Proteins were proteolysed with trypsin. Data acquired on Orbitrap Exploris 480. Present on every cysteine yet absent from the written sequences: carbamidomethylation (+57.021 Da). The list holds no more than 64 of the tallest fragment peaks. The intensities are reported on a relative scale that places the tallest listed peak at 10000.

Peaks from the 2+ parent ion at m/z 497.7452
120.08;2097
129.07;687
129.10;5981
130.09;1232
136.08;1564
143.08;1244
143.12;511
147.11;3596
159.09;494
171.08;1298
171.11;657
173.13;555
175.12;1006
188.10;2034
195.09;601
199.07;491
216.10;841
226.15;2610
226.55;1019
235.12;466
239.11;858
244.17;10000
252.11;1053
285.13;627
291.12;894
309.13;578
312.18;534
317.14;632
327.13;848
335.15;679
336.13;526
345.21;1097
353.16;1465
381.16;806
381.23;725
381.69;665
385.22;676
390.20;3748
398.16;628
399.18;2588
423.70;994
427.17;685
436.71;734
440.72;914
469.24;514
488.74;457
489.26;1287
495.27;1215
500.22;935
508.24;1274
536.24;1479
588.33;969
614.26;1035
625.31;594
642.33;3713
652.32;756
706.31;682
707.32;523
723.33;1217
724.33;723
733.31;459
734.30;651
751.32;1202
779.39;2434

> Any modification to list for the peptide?
No.

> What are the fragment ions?
* 147.11 = y1 +K
* 244.17 = y2 +P
* 495.27 = y4 +NH
* 642.33 = y5 +F
* 779.39 = y6 +H
* 390.20 = y6^2+
* 440.72 = y7^2+ +T
* 216.10 = b2 +NT
* 353.16 = b3 +H
* 500.22 = b4 +F
* 614.26 = b5 +N
* 751.32 = b6 +H
* 129.10 = y1-18
* 130.09 = y1-17
* 226.15 = y2-18
* 625.31 = y5-17
* 381.69 = y6-17^2+
* 199.07 = b2-17
* 335.15 = b3-18
* 336.13 = b3-17
* 733.31 = b6-18
* 734.30 = b6-17
* 188.10 = a2
* 723.33 = a6
* 488.74 = prec-18^2+
* 235.12 = int(HP)
* 239.11 = int(TH)
* 252.11 = int(NH)
* 285.13 = int(HF)
* 399.18 = int(HFN)
* 536.24 = int(HFNH)
* 120.08 = imm(F)

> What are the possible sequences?
  NTHFNHPK (prob. 99%)

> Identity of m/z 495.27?
The ion y4 gives the peak at m/z 495.27; it corresponds to the last 4 residues (NHPK), charge 1+.

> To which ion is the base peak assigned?
The ion y2 gives the peak at m/z 244.17; it corresponds to the last 2 residues (PK), charge 1+.

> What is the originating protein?
L-lysine 2,3-aminomutase (Ferpe_0541, H9UAY6), residues 230 to 237.

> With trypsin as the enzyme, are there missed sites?
The peptide contains none.